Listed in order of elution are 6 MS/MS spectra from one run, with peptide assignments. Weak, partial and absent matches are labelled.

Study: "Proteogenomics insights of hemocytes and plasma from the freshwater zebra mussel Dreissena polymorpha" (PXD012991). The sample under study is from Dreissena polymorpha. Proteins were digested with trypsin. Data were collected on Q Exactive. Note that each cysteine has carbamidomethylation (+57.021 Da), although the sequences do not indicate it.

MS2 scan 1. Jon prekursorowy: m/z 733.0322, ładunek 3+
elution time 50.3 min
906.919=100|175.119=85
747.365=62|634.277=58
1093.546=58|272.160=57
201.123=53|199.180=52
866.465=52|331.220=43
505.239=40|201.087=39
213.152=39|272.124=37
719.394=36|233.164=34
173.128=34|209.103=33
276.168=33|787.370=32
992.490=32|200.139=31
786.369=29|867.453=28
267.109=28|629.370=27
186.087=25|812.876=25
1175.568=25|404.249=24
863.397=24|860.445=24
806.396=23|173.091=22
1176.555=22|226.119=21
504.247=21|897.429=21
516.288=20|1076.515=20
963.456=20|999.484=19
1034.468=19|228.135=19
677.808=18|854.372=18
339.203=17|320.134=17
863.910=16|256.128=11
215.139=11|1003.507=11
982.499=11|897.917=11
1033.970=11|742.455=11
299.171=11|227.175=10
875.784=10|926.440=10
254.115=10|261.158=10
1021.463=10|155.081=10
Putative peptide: FLEHEHEVATHFSIDGSLK as its M+1 isotope (prob. 75%); another sequence or form (prob. 25%)
Observed mass: 2196.075 Da (M+1 peak)
Fragment matches: a2 = 233.164 | b2 = 261.158 | y4 = 404.249 | y7 = 719.394 | y8 = 866.465 | y9 = 1003.507 | b8 = 1021.463 | b10-H2O = 1175.568

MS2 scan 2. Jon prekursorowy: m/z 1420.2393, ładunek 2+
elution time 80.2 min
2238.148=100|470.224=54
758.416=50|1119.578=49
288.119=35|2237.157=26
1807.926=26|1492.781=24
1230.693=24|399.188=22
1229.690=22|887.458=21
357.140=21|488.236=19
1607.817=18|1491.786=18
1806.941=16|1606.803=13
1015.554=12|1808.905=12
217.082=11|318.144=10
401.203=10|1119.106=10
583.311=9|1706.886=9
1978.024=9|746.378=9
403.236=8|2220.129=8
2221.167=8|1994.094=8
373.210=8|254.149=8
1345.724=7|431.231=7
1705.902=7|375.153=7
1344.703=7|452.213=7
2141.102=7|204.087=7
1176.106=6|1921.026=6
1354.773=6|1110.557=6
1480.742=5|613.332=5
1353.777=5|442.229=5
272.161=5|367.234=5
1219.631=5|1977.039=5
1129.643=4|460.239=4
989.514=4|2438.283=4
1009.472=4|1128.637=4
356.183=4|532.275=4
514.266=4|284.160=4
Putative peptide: TDAISIPYGITVDFDTLKEPNSATLR as its M+2 isotope (prob. 99%)
Modified residues: none
Elemental formula: C126H201N31O43
Observed mass: 2838.464 Da (M+2 peak)
Order taken from the database: T1-D2, P7-Y8, G9-I10, T11-V12, P20-R26
Fragment matches: b2 = 217.082 | internal-AIS-H2O = 254.149 | internal-AIS = 272.161 | b3 = 288.119 | internal-PYG = 318.144 | a4 = 373.210 | b4 = 401.203 | internal-IPYG = 431.231 | a5 = 460.239 | b5-H2O = 470.224 | b5 = 488.236 | internal-PYGIT = 532.275 | b6-H2O = 583.311 | y7 = 758.416 | y8 = 887.458 | y9 = 1015.554 | y20-NH3²⁺ = 1110.557 | y10 = 1128.637 | y10 iso1 = 1129.643 | y11 = 1229.690 | y11 iso1 = 1230.693 | y12 = 1344.703 | y13 = 1491.786 | y13 iso1 = 1492.781 | y14 = 1606.803 | y14 iso1 = 1607.817 | y16 = 1806.941 | y18 = 1977.039 | y20-NH3 = 2220.129 | y20 = 2237.157 | y20 iso1 = 2238.148

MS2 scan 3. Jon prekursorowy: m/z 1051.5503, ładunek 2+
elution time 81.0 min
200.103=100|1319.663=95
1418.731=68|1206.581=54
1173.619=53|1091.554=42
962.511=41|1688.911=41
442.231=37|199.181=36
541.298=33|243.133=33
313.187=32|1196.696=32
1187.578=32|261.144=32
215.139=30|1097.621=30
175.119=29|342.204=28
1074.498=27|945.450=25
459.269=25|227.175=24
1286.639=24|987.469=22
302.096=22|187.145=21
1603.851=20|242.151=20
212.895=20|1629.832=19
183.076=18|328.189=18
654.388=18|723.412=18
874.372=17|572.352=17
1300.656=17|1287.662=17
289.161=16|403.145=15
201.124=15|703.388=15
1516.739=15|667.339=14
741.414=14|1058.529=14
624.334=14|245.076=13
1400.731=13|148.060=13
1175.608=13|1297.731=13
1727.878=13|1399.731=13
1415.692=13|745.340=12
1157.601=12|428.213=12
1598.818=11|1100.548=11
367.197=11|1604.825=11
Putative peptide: VDLQGK(+43.01)VLDEGTTMLGINR (prob. 90%)
Modified residues: carbamylation on K6
Elemental formula: C88H152N26O31S
Observed mass: 2101.086 Da
Order taken from the database: V1-L3, Q4-K6, G11-T13, G16-I17
Fragment matches: y1 = 175.119 | y2 = 289.161 | internal-DEG = 302.096 | b3 = 328.189 | internal-DEGT = 403.145 | y4 = 459.269 | y5 = 572.352 | b6-NH3 = 667.339 | y6 = 703.388 | y9 = 962.511 | y10 = 1091.554 | y11 = 1206.581 | y12 = 1319.663 | y13-H2O = 1400.731 | y13 = 1418.731 | y15-NH3 = 1629.832

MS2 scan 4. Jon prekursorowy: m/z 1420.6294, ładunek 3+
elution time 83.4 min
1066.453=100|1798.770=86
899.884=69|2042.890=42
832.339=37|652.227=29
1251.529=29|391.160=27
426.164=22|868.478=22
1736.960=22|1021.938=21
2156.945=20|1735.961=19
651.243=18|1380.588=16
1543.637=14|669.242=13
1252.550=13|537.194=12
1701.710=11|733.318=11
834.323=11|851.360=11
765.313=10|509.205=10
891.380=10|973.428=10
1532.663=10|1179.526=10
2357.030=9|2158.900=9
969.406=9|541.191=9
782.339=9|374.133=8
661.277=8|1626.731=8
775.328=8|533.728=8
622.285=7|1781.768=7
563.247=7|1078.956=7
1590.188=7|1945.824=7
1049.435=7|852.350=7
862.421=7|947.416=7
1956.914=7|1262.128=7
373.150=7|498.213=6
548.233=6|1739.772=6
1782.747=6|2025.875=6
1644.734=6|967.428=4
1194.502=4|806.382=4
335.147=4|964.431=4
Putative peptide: QDFYDISLVDGYN(+0.98)IQMSINPFPGTYEGQPHGNYYCR (prob. 80%); QDFYDISLVDGYNIQ(+0.98)MSINPFPGTYEGQPHGNYYCR (prob. 5%)
Too few site-determining ions to place the modification firmly.
Observed mass: 4258.866 Da
Fragment matches, assuming the first: y2 = 335.147 | b3-H2O = 373.150 | b3-NH3 = 374.133 | b3 = 391.160 | internal-DFY = 426.164 | y3 = 498.213 | y8²⁺ = 533.728 | b4-NH3 = 537.194 | internal-DFYD = 541.191 | internal-PGTYE = 548.233 | b5-H2O = 651.243 | b5-NH3 = 652.227 | y4 = 661.277 | b5 = 669.242 | b6-NH3 = 765.313 | y5 = 775.328 | b6 = 782.339 | y6 = 832.339 | y14²⁺ = 851.360 | b7-NH3 = 852.350 | y15-NH3²⁺ = 891.380 | y15²⁺ = 899.884 | b8-H2O = 964.431 | y7 = 969.406 | y16²⁺ = 973.428 | y17²⁺ = 1021.938 | y8-NH3 = 1049.435 | y8 = 1066.453 | y18²⁺ = 1078.956 | b10-NH3 = 1179.526 | y9 = 1194.502 | y10 = 1251.529 | y11 = 1380.588 | y26²⁺ = 1532.663 | y12 = 1543.637 | y27²⁺ = 1590.188 | b14-H2O = 1626.731 | b14 = 1644.734 | y14 = 1701.710 | y30²⁺ = 1739.772 | y15-NH3 = 1781.768 | y15 = 1798.770 | y16 = 1945.824 | y17-NH3 = 2025.875 | y17 = 2042.890 | y18 = 2156.945 | y20 = 2357.030

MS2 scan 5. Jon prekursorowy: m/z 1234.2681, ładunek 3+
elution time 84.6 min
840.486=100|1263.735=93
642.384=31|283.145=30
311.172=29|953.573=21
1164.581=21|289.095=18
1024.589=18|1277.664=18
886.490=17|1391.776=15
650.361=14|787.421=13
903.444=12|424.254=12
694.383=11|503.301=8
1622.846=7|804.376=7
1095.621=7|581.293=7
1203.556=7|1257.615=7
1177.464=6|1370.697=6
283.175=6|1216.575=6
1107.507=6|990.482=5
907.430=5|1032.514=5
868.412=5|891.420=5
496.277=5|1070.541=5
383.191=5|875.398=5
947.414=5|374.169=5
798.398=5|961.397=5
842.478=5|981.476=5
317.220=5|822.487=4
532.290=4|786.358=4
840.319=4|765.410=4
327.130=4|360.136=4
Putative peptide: FYDGDSYIILNTYKDGDSNQLLYDVHFWIGK as its M+1 isotope (prob. 55%); FYDGDSYIILN(+0.98)TYKDGDSNQLLYDVHFWIGK (prob. 15%); FYDGDSYIILNTYKDGDSN(+0.98)QLLYDVHFWIGK (prob. 15%); another sequence or form (prob. 15%)
Deamidation and a 13C precursor both add about 1 Da.
Observed mass: 3699.782 Da (M+1 peak)
Fragment matches, assuming the first: a2 = 283.145 | y3 = 317.220 | y4 = 503.301 | y5 = 650.361 | y6 = 787.421 | y7 = 886.490 | b8 = 961.397 | y9 = 1164.581 | b21-NH3²⁺ = 1203.556 | y10 = 1277.664

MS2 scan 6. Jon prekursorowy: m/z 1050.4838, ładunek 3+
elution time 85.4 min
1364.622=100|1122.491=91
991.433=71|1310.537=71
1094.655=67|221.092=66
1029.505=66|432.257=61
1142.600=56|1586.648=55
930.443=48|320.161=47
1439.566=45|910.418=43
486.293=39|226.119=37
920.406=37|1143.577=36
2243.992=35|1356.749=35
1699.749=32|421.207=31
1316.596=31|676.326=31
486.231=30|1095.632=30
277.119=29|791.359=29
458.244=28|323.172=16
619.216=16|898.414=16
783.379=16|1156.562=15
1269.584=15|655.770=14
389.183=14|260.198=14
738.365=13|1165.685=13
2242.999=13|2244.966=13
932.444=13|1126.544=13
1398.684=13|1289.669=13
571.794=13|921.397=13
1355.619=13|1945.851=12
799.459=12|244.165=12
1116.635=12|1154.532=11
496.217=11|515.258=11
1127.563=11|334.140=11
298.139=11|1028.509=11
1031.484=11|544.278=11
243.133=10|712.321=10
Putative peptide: GYVTPPQYPEAFVLFEGMMAEDEDKER as its M+1 isotope (prob. 99%)
Modified residues: none
Elemental formula: C141H206N32O46S2
Observed mass: 3148.430 Da (M+1 peak)
Order taken from the database: G1-Y2, P5-Y8, P9-A11, F12-V13, G17-M18, E23-D24, K25-R27
Fragment matches: b2 = 221.092 | internal-PQ = 226.119 | internal-FE = 277.119 | internal-PEA = 298.139 | b3 = 320.161 | internal-PPQ = 323.172 | internal-FEG = 334.140 | internal-PQY = 389.183 | b4 = 421.207 | y3 = 432.257 | y8²⁺ = 496.217 | internal-PEAFV = 544.278 | y11²⁺ = 655.770 | y5 = 676.326 | y6 = 791.359 | y7 = 920.406 | y8 = 991.433 | y9 = 1122.491 | y11 = 1310.537 | y23-H2O²⁺ = 1355.619 | y23²⁺ = 1364.622 | y12 = 1439.566 | y13 = 1586.648 | y14 = 1699.749 | y16 = 1945.851 | y19 = 2242.999 | y19 iso1 = 2243.992